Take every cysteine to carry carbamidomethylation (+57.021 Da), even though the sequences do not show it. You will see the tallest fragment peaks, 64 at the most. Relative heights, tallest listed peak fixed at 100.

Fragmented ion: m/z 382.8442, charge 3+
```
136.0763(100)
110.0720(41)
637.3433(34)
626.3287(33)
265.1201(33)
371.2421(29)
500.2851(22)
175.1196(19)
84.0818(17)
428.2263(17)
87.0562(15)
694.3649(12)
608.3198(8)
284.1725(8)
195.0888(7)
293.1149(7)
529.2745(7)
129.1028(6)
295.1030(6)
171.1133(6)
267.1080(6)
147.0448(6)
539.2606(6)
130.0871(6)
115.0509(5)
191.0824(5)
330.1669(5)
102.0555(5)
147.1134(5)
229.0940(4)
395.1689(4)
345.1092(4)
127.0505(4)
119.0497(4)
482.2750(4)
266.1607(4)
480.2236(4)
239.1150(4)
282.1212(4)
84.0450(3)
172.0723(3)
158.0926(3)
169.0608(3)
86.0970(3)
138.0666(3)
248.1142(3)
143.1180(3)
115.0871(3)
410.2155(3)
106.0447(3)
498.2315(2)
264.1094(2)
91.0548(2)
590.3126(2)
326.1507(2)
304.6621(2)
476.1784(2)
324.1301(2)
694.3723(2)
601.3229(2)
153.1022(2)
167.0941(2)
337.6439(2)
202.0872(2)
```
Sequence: YEGGNPTGSHK (very high, 99%)
Elemental formula: C48H71N15O18 | Calculated mass: 1145.5102 Da | Error: +0.5 ppm | Matched intensity: 59% | Cleavages seen: 6 of 10 | Order not shown by the fragments: Y1-E2, G3-N5, G8-S9
What each peak is: y1 at 147.1134, y2 at 284.1725, y4 at 428.2263, y5 at 529.2745, y6 at 626.3287, b2 at 293.1149, y1-H2O at 129.1028, y1-NH3 at 130.0871, y2-H2O at 266.1607, y4-H2O at 410.2155, y6-H2O at 608.3198, y6-H2O²⁺ at 304.6621, a2 at 265.1201, internal-GG at 115.0509, internal-GN at 172.0723, internal-GGN at 229.0940, internal-GSH-H2O at 264.1094, internal-GSH at 282.1212, internal-PTGSH at 480.2236, imm E-H2O at 84.0450, imm K-NH3 at 84.0818, imm N at 87.0562, imm E at 102.0555, imm H at 110.0720, imm Y at 136.0763

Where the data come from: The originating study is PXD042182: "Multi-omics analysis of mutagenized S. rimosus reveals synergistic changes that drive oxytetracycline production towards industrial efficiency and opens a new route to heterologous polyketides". This sample is of Streptomyces rimosus subsp. rimosus origin. The sample: material: cells. The peptides come from proteins digested with trypsin. The mass spectrometer was Q Exactive HF. Multiply charged fragments may be listed at their singly charged m/z, since the data were charge-deconvoluted.